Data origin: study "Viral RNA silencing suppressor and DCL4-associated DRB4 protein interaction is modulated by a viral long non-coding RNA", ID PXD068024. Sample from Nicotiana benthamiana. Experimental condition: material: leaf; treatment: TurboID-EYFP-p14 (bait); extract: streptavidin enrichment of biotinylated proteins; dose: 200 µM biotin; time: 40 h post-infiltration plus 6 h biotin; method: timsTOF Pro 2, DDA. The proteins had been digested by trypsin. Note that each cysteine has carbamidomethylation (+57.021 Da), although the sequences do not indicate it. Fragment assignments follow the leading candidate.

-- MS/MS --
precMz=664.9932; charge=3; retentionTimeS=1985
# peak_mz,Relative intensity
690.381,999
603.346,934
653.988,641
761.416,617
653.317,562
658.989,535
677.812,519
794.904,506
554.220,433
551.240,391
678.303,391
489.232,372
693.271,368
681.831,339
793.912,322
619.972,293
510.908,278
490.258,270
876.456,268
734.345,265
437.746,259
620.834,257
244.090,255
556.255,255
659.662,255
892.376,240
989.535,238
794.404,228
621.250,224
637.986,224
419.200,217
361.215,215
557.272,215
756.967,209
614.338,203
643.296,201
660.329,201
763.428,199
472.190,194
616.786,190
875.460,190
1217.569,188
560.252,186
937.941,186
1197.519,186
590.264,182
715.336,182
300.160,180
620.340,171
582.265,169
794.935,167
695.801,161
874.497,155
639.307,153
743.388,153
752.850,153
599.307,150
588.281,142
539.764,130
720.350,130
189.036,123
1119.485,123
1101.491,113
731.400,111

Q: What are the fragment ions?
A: y3 +SVR 361.215, y4 +E 490.258, y5 +L 603.346, y6 +S 690.381, y7 +A 761.416, y8 +L 874.497, y8++ 437.746, y9 +D 989.535, y11++ +HL 620.340, y13++ +VM(ox) 743.388, y14++ +T 793.912, y15++ +Y 875.460, b2 +EN 244.090, b9 1119.485, b9++ 560.252, b10++ +L 616.786, b9-H2O++ 551.240, b11-H2O++ 643.296, parent-H2O+++ 658.989

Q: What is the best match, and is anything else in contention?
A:
1) ENYTVM(ox)HLDLASLESVR 99%

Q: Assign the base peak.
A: m/z 690.381, ion y6, the last 6 residues (SLESVR), charge 1+.

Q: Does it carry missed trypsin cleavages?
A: Zero missed sites.

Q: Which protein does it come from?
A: NADPH-protochlorophyllide oxidoreductase (LOC104243880, A0A1U7YF67, Nicotiana sylvestris), residues 136 to 152.

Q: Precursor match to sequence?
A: Error -2.2 ppm vs. calculated m/z 664.9947.